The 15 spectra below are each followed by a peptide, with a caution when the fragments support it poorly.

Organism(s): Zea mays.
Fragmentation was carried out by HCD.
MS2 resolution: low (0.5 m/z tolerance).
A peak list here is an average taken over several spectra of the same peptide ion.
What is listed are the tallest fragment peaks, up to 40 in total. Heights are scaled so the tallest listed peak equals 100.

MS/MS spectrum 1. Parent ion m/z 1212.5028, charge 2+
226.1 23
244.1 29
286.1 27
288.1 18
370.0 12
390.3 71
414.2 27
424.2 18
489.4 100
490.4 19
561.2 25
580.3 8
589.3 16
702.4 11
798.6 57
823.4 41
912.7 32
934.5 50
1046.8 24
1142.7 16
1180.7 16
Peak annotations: 286.1 (b3) | 390.3 (y3) | 414.2 (b5) | 489.4 (y4) | 490.4 (y4 iso1) | 561.2 (b6) | 798.6 (y7) | 912.7 (y8) | 1142.7 (y10)
ID: AVDAGM[Oxidation]M[Oxidation]EYDS[Phospho]DDNPIVVDKK
Estimated confidence: favoured
Competing matches: AVDAGM[Oxidation]M[Oxidation]EY[Phospho]DSDDNPIVVDKK - outside chance

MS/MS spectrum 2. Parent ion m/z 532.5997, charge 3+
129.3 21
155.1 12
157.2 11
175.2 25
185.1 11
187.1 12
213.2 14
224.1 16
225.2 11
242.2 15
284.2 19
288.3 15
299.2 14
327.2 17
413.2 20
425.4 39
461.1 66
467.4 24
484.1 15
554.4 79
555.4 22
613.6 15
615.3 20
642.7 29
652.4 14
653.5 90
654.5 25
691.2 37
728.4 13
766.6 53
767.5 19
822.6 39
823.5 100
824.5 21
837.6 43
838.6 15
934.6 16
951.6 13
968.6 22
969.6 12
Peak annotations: 129.3 (b2) | 157.2 (y1-H2O or b4²⁺) | 175.2 (y1) | 213.2 (y3²⁺) | 288.3 (y2) | 327.2 (y5²⁺) | 425.4 (y3) | 461.1 (y12³⁺) | 554.4 (y4) | 555.4 (y4 iso1) | 642.7 (y11²⁺) | 653.5 (y5) | 654.5 (y5 iso1) | 691.2 (y12²⁺) | 766.6 (y6) | 767.5 (y6 iso1) | 837.6 (y7) | 838.6 (y7 iso1) | 951.6 (y8-NH3) | 968.6 (y8) | 969.6 (y8 iso1)
ID: AGSPGEEMALVEHLR
Estimated confidence: secure
Residues whose order the peaks leave open: A1-G2, G5-E7

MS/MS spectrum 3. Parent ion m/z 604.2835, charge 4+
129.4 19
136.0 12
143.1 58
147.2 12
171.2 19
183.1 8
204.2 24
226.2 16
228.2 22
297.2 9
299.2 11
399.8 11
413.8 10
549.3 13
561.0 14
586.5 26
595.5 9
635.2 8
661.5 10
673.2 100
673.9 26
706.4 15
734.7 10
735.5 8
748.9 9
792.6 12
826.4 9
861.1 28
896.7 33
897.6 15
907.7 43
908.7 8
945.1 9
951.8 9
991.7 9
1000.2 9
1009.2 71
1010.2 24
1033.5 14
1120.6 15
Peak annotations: 136.0 (imm Y) | 143.1 (a2) | 147.2 (y1) | 171.2 (b2) | 204.2 (y2) | 228.2 (b3) | 299.2 (b4) | 561.0 (y10²⁺) | 673.2 (y19³⁺) | 706.4 (y13²⁺) | 734.7 (y14²⁺) | 792.6 (y15²⁺) | 861.1 (y16²⁺) | 896.7 (y17²⁺) | 1009.2 (y19²⁺) | 1033.5 (y9) | 1120.6 (y10)
ID: AVGAVPQAHDGGYASGGWEREDGK
Estimated confidence: secure
Residues whose order the peaks leave open: A1-V2, P6-Q7, G12-A14, G16-D22

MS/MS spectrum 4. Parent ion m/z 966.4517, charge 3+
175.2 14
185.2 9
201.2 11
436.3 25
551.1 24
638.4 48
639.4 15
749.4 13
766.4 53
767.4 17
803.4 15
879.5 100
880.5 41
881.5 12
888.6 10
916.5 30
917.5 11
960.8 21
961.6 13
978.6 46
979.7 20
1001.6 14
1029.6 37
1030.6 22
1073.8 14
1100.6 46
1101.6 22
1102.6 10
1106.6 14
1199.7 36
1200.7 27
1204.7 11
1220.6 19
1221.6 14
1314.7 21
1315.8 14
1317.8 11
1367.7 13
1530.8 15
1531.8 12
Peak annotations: 175.2 (y1) | 201.2 (b2) | 436.3 (y3) | 551.1 (b10²⁺ or y4) | 638.4 (y5) | 639.4 (y5 iso1) | 766.4 (y6) | 767.4 (y6 iso1) | 803.4 (b7) | 879.5 (y7) | 880.5 (y7 iso1) | 916.5 (b8) | 917.5 (b8 iso1) | 978.6 (y8) | 979.7 (y8 iso1) | 1029.6 (b9) | 1030.6 (b9 iso1) | 1100.6 (b10) | 1101.6 (b10 iso1) | 1106.6 (y9) | 1199.7 (b11) | 1200.7 (b11 iso1) | 1220.6 (y10) | 1221.6 (y10 iso1) | 1314.7 (b12) | 1315.8 (b12 iso1) | 1367.7 (y11) | 1530.8 (b14) | 1531.8 (b14 iso1)
ID: AEAMDREILAVDSEFNQVLQSDTC[Carbamidomethyl]R
Estimated confidence: secure
Residues whose order the peaks leave open: A1-E2, A3-E7, S13-E14, S21-D22, T23-C24

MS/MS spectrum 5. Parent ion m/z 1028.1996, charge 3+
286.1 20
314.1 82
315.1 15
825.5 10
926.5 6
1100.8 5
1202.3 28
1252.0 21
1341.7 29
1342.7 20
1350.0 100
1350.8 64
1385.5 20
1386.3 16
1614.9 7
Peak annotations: 286.1 (a3 or y2-NH3) | 314.1 (b3) | 1100.8 (y20²⁺) | 1202.3 (y22²⁺) | 1252.0 (y23²⁺) | 1341.7 (y12) | 1342.7 (y12 iso1) | 1350.0 (y25²⁺) | 1385.5 (y26²⁺)
ID: [Acetyl]-ATVAPVVSDLVDFLNASPTAFHAVDEAKR
Estimated confidence: uncertain

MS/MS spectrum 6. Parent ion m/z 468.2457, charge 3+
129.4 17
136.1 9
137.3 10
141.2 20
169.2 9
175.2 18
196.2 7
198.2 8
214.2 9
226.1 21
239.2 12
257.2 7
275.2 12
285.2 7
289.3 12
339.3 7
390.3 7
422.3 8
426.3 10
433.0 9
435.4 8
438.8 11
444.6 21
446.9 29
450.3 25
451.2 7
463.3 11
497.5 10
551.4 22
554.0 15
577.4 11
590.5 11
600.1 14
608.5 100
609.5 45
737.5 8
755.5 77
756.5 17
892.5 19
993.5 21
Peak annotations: 141.2 (a2) | 169.2 (b2) | 175.2 (y1) | 444.6 (y12³⁺) | 446.9 (y8²⁺) | 450.3 (y4) | 451.2 (y4 iso1) | 551.4 (y5) | 554.0 (y10²⁺) | 608.5 (y6) | 609.5 (y6 iso1) | 737.5 (y7-H2O) | 755.5 (y7) | 756.5 (y7 iso1) | 892.5 (y8) | 993.5 (y9)
ID: APQLTHFGTGAFR
Estimated confidence: secure
Residues whose order the peaks leave open: G10-F12

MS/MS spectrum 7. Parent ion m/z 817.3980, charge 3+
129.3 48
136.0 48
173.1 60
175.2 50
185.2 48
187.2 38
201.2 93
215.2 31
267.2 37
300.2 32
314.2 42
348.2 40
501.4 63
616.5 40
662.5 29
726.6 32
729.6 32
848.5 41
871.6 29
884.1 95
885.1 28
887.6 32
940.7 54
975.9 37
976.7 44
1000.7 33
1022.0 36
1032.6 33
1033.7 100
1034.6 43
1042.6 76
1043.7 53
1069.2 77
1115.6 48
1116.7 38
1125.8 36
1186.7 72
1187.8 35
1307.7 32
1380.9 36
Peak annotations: 173.1 (a2) | 175.2 (y1) | 201.2 (b2) | 314.2 (b3) | 501.4 (y4) | 616.5 (y5) | 662.5 (y12²⁺) | 726.6 (y14²⁺) | 729.6 (y6) | 848.5 (y16²⁺) | 871.6 (y8) | 884.1 (y17²⁺) | 940.7 (y18²⁺) | 975.9 (y19²⁺ or b20²⁺) | 1000.7 (y9) | 1032.6 (b21²⁺) | 1033.7 (y20²⁺) | 1069.2 (y21²⁺) | 1115.6 (y10) | 1116.7 (y10 iso1) | 1125.8 (y22²⁺) | 1186.7 (y11) | 1187.8 (y11 iso1) | 1380.9 (y13)
ID: AELADALADEAGHADEAALDNVLR
Estimated confidence: secure
Residues whose order the peaks leave open: A1-E2, D5-A6, D9-E10, V22-L23

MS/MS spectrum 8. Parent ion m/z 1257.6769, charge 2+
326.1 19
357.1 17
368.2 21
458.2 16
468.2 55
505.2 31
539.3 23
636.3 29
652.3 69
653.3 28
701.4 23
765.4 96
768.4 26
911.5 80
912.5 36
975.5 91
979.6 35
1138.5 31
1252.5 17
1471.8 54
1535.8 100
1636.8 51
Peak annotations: 468.2 (a5) | 505.2 (y4) | 652.3 (y5) | 653.3 (y5 iso1) | 765.4 (y6 or b8) | 768.4 (y12²⁺) | 975.5 (y8) | 979.6 (b10) | 1138.5 (y9) | 1252.5 (y10) | 1535.8 (y12) | 1636.8 (y13)
ID: EPIGVVGLITPWNYPLLM[Oxidation]ATWK
Estimated confidence: probable
Residues whose order the peaks leave open: E1-I9, P11-W12, P15-L17, A19-K22

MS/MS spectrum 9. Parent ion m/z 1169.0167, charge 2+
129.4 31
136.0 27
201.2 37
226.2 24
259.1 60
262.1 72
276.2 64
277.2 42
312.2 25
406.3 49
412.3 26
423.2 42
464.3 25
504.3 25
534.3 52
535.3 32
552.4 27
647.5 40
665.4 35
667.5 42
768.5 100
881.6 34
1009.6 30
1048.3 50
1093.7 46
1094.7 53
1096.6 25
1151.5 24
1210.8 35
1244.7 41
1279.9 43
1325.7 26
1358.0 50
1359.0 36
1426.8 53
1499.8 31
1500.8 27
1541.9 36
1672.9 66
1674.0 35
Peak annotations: 136.0 (imm Y) | 259.1 (b2-H2O) | 406.3 (b3-H2O) | 504.3 (y4) | 534.3 (b4-H2O) | 552.4 (b4) | 647.5 (b5-H2O) | 665.4 (b5) | 667.5 (y5) | 768.5 (y6) | 881.6 (y7) | 1009.6 (y9) | 1096.6 (y10) | 1210.8 (y11) | 1325.7 (y12) | 1426.8 (y13) | 1541.9 (y14) | 1672.9 (y15) | 1674.0 (y15 iso1)
ID: EM[Oxidation]FQIMDTDNSGAITYDELK
Estimated confidence: secure
Residues whose order the peaks leave open: E1-Q4, G12-A13, D17-K20

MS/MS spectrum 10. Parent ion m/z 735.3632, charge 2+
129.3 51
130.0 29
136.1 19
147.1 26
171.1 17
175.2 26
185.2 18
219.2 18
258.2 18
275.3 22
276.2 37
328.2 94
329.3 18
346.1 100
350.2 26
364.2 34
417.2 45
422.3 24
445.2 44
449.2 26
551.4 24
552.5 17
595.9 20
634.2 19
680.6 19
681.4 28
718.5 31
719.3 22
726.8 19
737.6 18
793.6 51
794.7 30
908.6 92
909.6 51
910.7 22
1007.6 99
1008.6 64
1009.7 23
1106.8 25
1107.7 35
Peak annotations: 129.3 (y1-H2O) | 147.1 (y1) | 258.2 (y2-NH3) | 275.3 (y2) | 346.1 (b3-H2O) | 364.2 (b3) | 422.3 (y3) | 445.2 (b4-H2O) | 551.4 (y4) | 680.6 (y5) | 793.6 (y6) | 794.7 (y6 iso1) | 908.6 (y7) | 909.6 (y7 iso1) | 1007.6 (y8) | 1008.6 (y8 iso1) | 1106.8 (y9)
ID: ESM[Oxidation]VVDIEEFKK
Estimated confidence: secure
Residues whose order the peaks leave open: E1-M3

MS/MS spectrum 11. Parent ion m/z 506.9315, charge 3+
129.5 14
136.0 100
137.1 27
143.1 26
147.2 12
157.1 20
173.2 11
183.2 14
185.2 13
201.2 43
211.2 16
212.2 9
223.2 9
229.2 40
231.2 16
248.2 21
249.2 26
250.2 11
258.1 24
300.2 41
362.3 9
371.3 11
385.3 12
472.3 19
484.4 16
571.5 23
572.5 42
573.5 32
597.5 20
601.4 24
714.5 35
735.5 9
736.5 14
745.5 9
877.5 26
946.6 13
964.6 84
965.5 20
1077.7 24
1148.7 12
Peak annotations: 136.0 (imm Y) | 143.1 (b2) | 147.2 (y1) | 231.2 (y2-NH3) | 248.2 (y2) | 258.1 (b3) | 371.3 (b4) | 385.3 (y3) | 472.3 (y4) | 601.4 (y5) | 714.5 (y6) | 877.5 (y7) | 964.6 (y8) | 965.5 (y8 iso1) | 1077.7 (y9) | 1148.7 (y10)
ID: AADLAISYLESHTK
Estimated confidence: secure
Residues whose order the peaks leave open: none

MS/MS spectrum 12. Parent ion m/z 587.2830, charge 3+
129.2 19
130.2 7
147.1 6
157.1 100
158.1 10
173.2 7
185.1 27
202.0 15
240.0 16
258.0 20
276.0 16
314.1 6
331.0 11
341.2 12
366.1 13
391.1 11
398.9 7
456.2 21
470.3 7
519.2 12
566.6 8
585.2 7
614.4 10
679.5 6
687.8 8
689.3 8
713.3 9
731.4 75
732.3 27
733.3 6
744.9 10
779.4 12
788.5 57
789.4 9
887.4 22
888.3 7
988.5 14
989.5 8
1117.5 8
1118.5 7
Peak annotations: 129.2 (y1-H2O) | 147.1 (y1) | 157.1 (a2) | 185.1 (b2) | 258.0 (y2-H2O or b5²⁺) | 276.0 (y2) | 366.1 (y6²⁺) | 391.1 (y3) | 519.2 (y4) | 614.4 (y11-H2O²⁺) | 687.8 (y12²⁺) | 713.3 (y6-H2O) | 731.4 (y6) | 732.3 (y6 iso1) | 744.9 (y13²⁺) | 779.4 (y14-H2O²⁺) | 788.5 (y14²⁺) | 887.4 (y8) | 888.3 (y8 iso1) | 988.5 (y9) | 989.5 (y9 iso1) | 1117.5 (y10) | 1118.5 (y10 iso1)
ID: AISNEQETGVPDKDEK
Estimated confidence: secure
Residues whose order the peaks leave open: A1-I2, E5-Q6, G9-V10, P11-D12

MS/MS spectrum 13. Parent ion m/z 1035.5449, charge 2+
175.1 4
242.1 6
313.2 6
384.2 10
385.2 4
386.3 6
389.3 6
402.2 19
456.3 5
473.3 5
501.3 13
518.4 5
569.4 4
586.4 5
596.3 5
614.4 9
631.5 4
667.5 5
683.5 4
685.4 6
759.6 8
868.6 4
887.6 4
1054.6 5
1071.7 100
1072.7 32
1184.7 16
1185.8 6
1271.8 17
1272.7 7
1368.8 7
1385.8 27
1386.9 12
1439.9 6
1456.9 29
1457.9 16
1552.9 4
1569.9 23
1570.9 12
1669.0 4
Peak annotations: 175.1 (y1) | 242.1 (b3-H2O) | 313.2 (b4-H2O) | 384.2 (b5-H2O) | 389.3 (y3) | 402.2 (b5) | 473.3 (a6) | 501.3 (b6) | 518.4 (y4) | 586.4 (a7) | 596.3 (b7-H2O) | 614.4 (b7) | 631.5 (y5) | 667.5 (b8-H2O) | 759.6 (y7) | 868.6 (b10-H2O) | 887.6 (y8) | 1054.6 (y10-NH3) | 1071.7 (y10) | 1072.7 (y10 iso1) | 1184.7 (y11) | 1185.8 (y11 iso1) | 1271.8 (y12) | 1272.7 (y12 iso1) | 1385.8 (y13) | 1386.9 (y13 iso1) | 1456.9 (y14) | 1457.9 (y14 iso1) | 1569.9 (y15) | 1570.9 (y15 iso1) | 1669.0 (y16)
ID: DGSAAVLANSLPSQGAIETLR
Estimated confidence: secure
Residues whose order the peaks leave open: D1-A5, P12-S13, G15-A16, T19-L20

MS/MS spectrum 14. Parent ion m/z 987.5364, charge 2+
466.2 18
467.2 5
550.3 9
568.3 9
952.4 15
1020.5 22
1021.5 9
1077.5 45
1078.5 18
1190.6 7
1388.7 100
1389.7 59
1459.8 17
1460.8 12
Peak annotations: 466.2 (y4) | 467.2 (y4 iso1) | 568.3 (b7-H2O) | 952.4 (y20²⁺) | 1020.5 (y10) | 1021.5 (y10 iso1) | 1077.5 (y11) | 1078.5 (y11 iso1) | 1190.6 (y12) | 1388.7 (y14) | 1389.7 (y14 iso1) | 1459.8 (y15) | 1460.8 (y15 iso1)
ID: AALSTAAPTLGPTSTPAPPPR
Estimated confidence: probable
Residues whose order the peaks leave open: A2-A6, P8-T9, P12-A17, P18-R21

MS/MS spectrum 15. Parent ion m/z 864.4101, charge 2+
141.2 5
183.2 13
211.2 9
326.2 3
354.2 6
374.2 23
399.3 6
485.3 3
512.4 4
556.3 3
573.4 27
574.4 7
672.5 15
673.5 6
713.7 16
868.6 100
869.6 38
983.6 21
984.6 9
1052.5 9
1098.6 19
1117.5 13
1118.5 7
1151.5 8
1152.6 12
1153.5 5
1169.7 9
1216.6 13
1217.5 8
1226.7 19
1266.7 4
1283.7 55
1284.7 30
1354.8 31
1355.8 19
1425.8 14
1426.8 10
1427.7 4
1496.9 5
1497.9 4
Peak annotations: 374.2 (b4) | 556.3 (y5-NH3) | 573.4 (y5) | 574.4 (y5 iso1) | 672.5 (y6) | 673.5 (y6 iso1) | 713.7 (y15²⁺) | 868.6 (y8) | 869.6 (y8 iso1) | 983.6 (y9) | 984.6 (y9 iso1) | 1098.6 (y10) | 1169.7 (y11) | 1226.7 (y12 or b14) | 1266.7 (y13-NH3) | 1283.7 (y13) | 1284.7 (y13 iso1) | 1354.8 (y14) | 1355.8 (y14 iso1) | 1425.8 (y15) | 1426.8 (y15 iso1) | 1496.9 (y16) | 1497.9 (y16 iso1)
ID: C[Carbamidomethyl]AAAAGGADDPVVANNVR
Estimated confidence: secure
Residues whose order the peaks leave open: C1-A2, P11-V12, A14-R18